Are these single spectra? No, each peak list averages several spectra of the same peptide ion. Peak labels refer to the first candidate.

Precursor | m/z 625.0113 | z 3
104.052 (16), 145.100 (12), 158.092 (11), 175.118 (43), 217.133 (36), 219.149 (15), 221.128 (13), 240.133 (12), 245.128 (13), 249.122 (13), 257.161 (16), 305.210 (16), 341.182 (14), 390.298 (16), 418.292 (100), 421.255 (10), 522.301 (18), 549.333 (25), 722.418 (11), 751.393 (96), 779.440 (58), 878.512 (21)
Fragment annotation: {"175.118": "y_1", "421.255": "y_3", "522.301": "y_4", "722.418": "y_6", "779.440": "y_7", "878.512": "y_8", "418.292": "b_1", "549.333": "b_2", "751.393": "b_4", "158.092": "y_1-NH3", "257.161": "y_2-NH3", "390.298": "a_1", "217.133": "PF-CO internal", "221.128": "TF-CO internal", "245.128": "PF internal", "249.122": "TF internal", "104.052": "immonium M", "305.210": "cleaved tag"}
Best match: [+304.2054]-IMSDPFVGSLTFVR
Confidence: very high, 99%
Elemental formula: C79[13C]7H137N20[15N]O23S
Theoretical neutral mass: 1872.0122 Da
Share of listed intensity explained: 91%
Protein match: Elongation factor G, chloroplastic (CPEFG, Q9SI75)
Location: 403-416
Protein's organism: Arabidopsis thaliana

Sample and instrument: Material from Arabidopsis thaliana was analysed. Fragmentation mode: HCD.